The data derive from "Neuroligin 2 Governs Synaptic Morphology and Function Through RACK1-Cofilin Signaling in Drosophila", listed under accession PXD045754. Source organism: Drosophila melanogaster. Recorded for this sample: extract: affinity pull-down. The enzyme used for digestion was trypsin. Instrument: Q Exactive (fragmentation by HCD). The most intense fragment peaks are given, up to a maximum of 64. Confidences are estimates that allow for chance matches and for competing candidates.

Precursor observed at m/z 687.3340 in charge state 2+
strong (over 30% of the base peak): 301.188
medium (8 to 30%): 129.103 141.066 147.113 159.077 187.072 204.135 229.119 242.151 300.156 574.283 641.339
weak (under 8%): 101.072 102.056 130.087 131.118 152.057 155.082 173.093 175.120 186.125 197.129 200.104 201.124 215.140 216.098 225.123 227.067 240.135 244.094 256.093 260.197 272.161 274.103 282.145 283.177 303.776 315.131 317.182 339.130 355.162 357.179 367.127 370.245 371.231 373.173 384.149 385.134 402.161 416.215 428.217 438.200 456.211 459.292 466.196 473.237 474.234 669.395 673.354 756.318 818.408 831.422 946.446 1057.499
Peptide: GEIQDGTVTGDPGK
ID confidence: 99%
Mods: none
Calculated monoisotopic mass: 1372.6470 Da
Explained intensity: 70%
Backbone bonds with an ion: 11 of 13
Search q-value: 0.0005
Stretches of unproven order: G1-E2, G6-T7
Peak assignments:
imm(Q) 101.072
imm(E) 102.056
y1-H2O 129.103
y1-NH3 130.087
y1 147.113
int. PG 155.082
a2 159.077
y2-H2O 186.125
b2 187.072
int. TV 201.124
y2 204.135
int. QD-CO 216.098
int. IQ 242.151
int. QD 244.094
int. DGT-H2O 256.093
a3 272.161
int. DGT 274.103
b3-H2O 282.145
y3-H2O 283.177
b3 300.156
y3 301.188
int. IQD 357.179
int. DGTV 373.173
int. QDGT 402.161
y4 416.215
b4 428.217
y5-NH3 456.211
y5 473.237
y6 574.283
y7 673.354
y9 831.422
y10 946.446